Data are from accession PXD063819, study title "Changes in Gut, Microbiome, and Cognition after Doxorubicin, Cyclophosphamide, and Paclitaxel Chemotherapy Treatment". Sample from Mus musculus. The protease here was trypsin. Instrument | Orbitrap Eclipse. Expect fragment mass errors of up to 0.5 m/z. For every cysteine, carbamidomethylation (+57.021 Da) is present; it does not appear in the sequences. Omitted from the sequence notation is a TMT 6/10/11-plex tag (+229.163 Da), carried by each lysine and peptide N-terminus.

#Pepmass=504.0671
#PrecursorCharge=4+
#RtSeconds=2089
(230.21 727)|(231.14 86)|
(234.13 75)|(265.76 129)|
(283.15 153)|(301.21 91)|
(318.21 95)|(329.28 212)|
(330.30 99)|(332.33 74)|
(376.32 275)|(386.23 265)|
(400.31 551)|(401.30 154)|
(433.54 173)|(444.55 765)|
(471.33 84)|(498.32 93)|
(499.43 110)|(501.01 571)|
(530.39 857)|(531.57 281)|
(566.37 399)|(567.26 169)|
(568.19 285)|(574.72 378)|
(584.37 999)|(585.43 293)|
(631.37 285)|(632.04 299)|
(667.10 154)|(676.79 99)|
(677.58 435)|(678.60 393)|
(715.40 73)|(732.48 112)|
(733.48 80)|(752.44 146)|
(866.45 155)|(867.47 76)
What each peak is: 265.76 = y3^2, 301.21 = a1, 329.28 = b1, 376.32 = y1, 400.31 = b2, 401.30 = b2+i, 444.55 = y4^2, 498.32 = b8-H2O^2, 501.01 = y5^2, 530.39 = y3, 531.57 = y3+i, 566.37 = b4-H2O, 567.26 = b4-H2O+i, 574.72 = y6^2, 584.37 = b4, 585.43 = b4+i, 631.37 = y7^2, 667.10 = y8^2, 715.40 = y9^2, 752.44 = b6, 866.45 = b7, 867.47 = b7+i
ID: VAPSPANFIKPGK, probability 0.99
Modifications: only the fixed ones; Molecular formula: C86[13C]12H160N19[15N]3O22; Mass error: +0.1 ppm; Explained intensity: 66%; Backbone bonds with an ion: 10 of 12; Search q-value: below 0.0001; Protein match: Glutathione hydrolase 1 proenzyme (Ggt1, Q60928); Position in protein: 434-446; Observed mass: 2012.239 Da